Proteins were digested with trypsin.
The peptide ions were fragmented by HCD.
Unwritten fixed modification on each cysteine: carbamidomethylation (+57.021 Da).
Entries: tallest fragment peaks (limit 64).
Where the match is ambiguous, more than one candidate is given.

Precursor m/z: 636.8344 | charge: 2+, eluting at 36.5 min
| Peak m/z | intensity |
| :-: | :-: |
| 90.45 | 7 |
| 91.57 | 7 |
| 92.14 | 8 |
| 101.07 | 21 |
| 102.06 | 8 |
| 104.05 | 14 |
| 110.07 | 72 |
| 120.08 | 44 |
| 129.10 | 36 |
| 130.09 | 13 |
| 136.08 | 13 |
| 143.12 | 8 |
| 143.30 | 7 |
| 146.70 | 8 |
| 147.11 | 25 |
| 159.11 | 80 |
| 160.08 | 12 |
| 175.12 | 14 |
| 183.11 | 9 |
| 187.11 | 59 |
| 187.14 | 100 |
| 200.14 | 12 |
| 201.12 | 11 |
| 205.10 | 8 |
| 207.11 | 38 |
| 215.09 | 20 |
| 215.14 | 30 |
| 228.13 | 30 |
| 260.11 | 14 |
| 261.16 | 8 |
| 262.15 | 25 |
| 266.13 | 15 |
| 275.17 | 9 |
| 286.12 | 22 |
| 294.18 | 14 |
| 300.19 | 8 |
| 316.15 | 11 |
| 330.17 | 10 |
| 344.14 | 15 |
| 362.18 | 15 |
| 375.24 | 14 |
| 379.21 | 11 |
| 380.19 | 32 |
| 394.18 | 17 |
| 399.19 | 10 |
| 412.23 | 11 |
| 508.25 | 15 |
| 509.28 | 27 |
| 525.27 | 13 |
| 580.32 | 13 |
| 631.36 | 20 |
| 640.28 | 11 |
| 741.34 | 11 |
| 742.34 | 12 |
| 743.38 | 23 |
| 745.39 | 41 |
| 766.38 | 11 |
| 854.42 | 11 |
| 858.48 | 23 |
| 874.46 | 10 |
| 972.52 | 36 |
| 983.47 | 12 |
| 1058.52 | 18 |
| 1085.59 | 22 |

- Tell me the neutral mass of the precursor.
  Subtract 1.00728 from the m/z and multiply the result by 2: 1271.654 Da.

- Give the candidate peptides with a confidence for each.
  TLDSLYAPHAGK (prob. 0.99)

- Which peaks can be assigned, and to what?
  y(1) = 147.11 | y(3) = 275.17 | y(4) = 412.23 | y(5) = 509.28 | y(6) = 580.32 | y(7) = 743.38 | y(10) = 1058.52 | b(2) = 215.14 | b(3) = 330.17 | y(1)-18 = 129.10 | y(1)-17 = 130.09 | y(2)-17 = 187.11 | a(2) = 187.14 | int HAG = 266.13 | int LDS = 316.15 | immonium H = 110.07 | immonium Y = 136.08

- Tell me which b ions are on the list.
  b2 and b3.

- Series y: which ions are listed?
  y1, y3, y4, y5, y6, y7 and y10.

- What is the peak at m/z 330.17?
  What appears at m/z 330.17 is b(3), namely the first 3 residues (TLD), charge 1+.

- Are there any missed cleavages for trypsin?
  None present.